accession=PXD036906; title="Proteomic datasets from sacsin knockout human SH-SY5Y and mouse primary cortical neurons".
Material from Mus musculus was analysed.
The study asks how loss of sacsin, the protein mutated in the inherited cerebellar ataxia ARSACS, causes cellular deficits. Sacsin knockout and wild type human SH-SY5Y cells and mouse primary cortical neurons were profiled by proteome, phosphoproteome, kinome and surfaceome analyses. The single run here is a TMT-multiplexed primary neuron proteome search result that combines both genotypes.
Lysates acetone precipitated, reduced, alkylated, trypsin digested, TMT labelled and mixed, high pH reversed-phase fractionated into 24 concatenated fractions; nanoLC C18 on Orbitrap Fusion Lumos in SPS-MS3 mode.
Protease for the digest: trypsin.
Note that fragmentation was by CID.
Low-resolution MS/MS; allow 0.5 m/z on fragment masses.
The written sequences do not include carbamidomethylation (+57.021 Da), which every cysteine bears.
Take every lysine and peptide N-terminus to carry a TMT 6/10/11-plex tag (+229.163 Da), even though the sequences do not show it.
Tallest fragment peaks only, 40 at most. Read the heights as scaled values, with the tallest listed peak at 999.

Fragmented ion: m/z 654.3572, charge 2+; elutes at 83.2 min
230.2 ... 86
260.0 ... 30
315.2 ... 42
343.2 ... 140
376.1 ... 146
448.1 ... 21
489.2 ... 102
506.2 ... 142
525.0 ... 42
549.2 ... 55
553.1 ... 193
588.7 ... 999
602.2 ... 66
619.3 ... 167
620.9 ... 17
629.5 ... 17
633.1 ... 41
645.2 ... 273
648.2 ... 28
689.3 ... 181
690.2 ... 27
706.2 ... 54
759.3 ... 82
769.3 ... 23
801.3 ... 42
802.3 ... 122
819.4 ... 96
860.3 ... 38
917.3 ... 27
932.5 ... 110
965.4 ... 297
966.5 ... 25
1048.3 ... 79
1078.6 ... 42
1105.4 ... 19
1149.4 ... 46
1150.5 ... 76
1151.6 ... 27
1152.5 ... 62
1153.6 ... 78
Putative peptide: LTSEVTGMGAL, 99%
Modifications: only the fixed ones
Molecular formula: C53[13C]4H99N12[15N]O19S
Calculated mass: 1306.7005 Da
Error: -0.5 ppm
Explained intensity: 26%
Backbone bonds with an ion: 7 of 10
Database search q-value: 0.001
Protein's organism: Mus musculus
Precursor neutral mass: 1306.700 Da
Matched peaks: y3 = 260.0, a1 = 315.2, b1 = 343.2, y5 = 448.1, y6 = 549.2, p-H2O^2+ = 645.2, y7 = 648.2, b5 or y8-H2O = 759.3, b6 = 860.3, b7 = 917.3, y10 = 965.4, y10 13C = 966.5, b9 = 1105.4